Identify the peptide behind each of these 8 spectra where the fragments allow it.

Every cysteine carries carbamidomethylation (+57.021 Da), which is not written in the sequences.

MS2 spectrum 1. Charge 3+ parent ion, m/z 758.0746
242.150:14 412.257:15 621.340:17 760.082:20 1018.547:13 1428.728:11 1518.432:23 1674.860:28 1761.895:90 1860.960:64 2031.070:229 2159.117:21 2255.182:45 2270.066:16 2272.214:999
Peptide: LQGLVSFVVHSQDQIMTK[hydroxyisobutyryl]R
Confidence: 40%
Close rivals: none
Marked peaks:
242.150,b2
412.257,b4
621.340,y4
1428.728,y11
1674.860,y13
1761.895,y14
1860.960,y15
2031.070,y17
2159.117,y18
2272.214,prec

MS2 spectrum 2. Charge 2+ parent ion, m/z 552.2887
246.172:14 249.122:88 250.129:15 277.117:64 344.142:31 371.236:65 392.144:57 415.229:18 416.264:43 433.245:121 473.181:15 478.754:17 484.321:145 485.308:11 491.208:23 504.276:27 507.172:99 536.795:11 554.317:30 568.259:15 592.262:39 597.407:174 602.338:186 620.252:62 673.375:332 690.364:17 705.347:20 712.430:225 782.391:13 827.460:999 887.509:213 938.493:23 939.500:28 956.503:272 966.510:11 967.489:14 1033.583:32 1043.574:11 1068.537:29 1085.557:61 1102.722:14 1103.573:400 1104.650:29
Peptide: FEPGHFK[hydroxyisobutyryl]R
Confidence: 80%
Close rivals: none
Marked peaks:
249.122,a2
277.117,b2
478.754,y7^2
568.259,b5
673.375,y4
827.460,y6
938.493,y7-H2O
956.503,y7
1103.573,prec

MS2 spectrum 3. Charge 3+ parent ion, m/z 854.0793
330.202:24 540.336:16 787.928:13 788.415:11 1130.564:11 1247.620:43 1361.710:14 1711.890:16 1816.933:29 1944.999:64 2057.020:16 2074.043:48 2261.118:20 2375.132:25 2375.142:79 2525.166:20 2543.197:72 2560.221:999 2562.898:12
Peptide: GQDWEQNQK[hydroxyisobutyryl]IYNCHVLLNSK
Confidence: 40%
Close rivals: none
Marked peaks:
787.928,y12^2
1130.564,y17^2
1247.620,y10
1816.933,y14
1944.999,y15
2057.020,y16-NH3
2074.043,y16
2375.142,y18
2560.221,prec

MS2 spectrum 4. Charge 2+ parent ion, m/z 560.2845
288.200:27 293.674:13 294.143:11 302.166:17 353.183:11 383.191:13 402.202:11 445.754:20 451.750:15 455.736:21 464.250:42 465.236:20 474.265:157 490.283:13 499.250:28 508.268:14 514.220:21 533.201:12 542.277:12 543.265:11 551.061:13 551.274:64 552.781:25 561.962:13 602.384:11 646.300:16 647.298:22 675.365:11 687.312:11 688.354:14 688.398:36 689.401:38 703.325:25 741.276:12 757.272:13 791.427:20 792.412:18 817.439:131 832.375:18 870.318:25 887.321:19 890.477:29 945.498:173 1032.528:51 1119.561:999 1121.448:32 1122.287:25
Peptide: SSQEK[hydroxyisobutyryl]GELR
Confidence: 90%
Close rivals: none
Marked peaks:
288.200,y2
464.250,y7-H2O^2
474.265,y4
551.274,prec-H2O^2
646.300,b5
688.398,y5
703.325,b6
817.439,y6
832.375,b7
945.498,y7
1032.528,y8
1119.561,prec

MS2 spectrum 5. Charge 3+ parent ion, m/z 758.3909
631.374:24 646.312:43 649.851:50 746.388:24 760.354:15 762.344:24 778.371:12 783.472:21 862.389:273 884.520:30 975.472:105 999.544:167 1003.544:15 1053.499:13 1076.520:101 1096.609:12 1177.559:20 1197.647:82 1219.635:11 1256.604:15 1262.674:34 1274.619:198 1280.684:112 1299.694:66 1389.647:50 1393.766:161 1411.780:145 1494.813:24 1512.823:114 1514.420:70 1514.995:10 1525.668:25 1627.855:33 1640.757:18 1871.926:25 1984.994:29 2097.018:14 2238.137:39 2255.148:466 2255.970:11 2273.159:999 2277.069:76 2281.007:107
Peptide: RLGIEK[hydroxyisobutyryl]TDPTTLTDDEINR
Confidence: 90%
Close rivals: none
Marked peaks:
646.312,y5
649.851,b11^2
783.472,b6
862.389,y7
884.520,b7
975.472,y8
999.544,b8
1076.520,y9
1177.559,y10
1197.647,b10
1256.604,y11-H2O
1274.619,y11
1280.684,b11-H2O
1389.647,y12
1393.766,b12-H2O
1411.780,b12
1494.813,b13-H2O
1512.823,b13
1627.855,b14
1871.926,b16
1984.994,b17
2273.159,prec

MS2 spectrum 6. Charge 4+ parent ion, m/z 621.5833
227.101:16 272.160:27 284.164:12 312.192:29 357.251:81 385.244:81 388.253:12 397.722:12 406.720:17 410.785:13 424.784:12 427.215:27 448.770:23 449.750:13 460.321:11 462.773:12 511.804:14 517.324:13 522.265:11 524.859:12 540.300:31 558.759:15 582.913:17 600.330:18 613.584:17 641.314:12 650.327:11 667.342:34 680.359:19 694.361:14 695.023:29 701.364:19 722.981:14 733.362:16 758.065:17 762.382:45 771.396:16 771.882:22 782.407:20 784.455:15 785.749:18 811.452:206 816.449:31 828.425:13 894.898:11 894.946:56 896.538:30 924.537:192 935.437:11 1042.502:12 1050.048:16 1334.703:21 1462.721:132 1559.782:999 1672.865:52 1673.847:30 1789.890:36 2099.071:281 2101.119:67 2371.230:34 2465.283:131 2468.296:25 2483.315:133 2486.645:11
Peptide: LTGIPK[hydroxyisobutyryl]DLPETLNELHLDHNK
Confidence: 40%
Close rivals: none
Marked peaks:
227.101,PE internal
272.160,b3
312.192,PK[hydroxyisobutyryl] internal
357.251,a4
385.244,b4
397.722,b7-NH3^2
427.215,PK[hydroxyisobutyryl]D internal
462.773,b8^2
540.300,IPK[hydroxyisobutyryl]D internal
667.342,y11^2
771.396,y13-H2O^2
771.882,y13-NH3^2
811.452,b7
828.425,y14-NH3^2
896.538,a8
924.537,b8
1050.048,y17^2
1462.721,y12
1559.782,y13
1672.865,y14
2099.071,y17
2483.315,prec

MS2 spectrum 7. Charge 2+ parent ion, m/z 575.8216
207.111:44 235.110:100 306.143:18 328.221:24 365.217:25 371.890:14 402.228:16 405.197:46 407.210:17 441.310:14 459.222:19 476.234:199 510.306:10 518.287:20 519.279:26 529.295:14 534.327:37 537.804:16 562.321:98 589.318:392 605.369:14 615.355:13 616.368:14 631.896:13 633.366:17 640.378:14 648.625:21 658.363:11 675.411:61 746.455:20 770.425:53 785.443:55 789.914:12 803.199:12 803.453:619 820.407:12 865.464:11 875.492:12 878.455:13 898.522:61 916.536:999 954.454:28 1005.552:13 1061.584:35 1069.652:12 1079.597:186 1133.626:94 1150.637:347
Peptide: AYLK[hydroxyisobutyryl]LAEEK
Confidence: 90%
Close rivals: none
Marked peaks:
207.111,a2
235.110,b2
328.221,LK[hydroxyisobutyryl] internal
365.217,b6-NH3^2
402.228,y6^2
405.197,y3
441.310,LK[hydroxyisobutyryl]L internal
476.234,y4
534.327,a4
562.321,b4
589.318,y5
675.411,b5
746.455,b6
785.443,y6-H2O
803.453,y6
875.492,b7
898.522,y7-H2O
916.536,y7
1061.584,y8-H2O
1079.597,y8
1150.637,prec

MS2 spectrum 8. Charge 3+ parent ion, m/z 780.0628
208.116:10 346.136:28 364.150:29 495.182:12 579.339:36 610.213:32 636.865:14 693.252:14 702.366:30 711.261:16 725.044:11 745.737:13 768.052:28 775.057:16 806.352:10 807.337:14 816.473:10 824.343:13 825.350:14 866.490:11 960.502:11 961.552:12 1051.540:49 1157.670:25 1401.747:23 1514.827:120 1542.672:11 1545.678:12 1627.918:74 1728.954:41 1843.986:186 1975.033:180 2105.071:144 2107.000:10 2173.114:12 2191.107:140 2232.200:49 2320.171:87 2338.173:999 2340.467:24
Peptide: FSEMDTLLEDPVTKEEIK[hydroxyisobutyryl]K
Confidence: 55%
Close rivals: FSEMDTLLEDPVTK[hydroxyisobutyryl]EEIKK (30%)
Localization is not certain.
Marked peaks (first sequence):
346.136,b3-H2O
364.150,b3
495.182,b4
579.339,y9^2
610.213,b5
636.865,y10^2
693.252,b6-H2O
711.261,b6
806.352,b7-H2O
824.343,b7
825.350,b7 iso1
961.552,y7
1157.670,y9
1401.747,y11
1514.827,y12
1627.918,y13
1728.954,y14
1843.986,y15
1975.033,y16
2173.114,y18-H2O
2191.107,y18
2338.173,prec

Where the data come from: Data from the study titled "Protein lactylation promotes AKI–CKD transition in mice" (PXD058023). The analysed material came from Mus musculus. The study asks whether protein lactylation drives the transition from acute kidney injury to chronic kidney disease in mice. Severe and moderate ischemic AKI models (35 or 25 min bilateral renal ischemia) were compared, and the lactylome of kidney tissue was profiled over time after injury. Protease for the digest: trypsin. Acquisition was done on timsTOF Pro. The peak lists were processed by MaxQuant, which moves fragments of known charge to their 1+ m/z.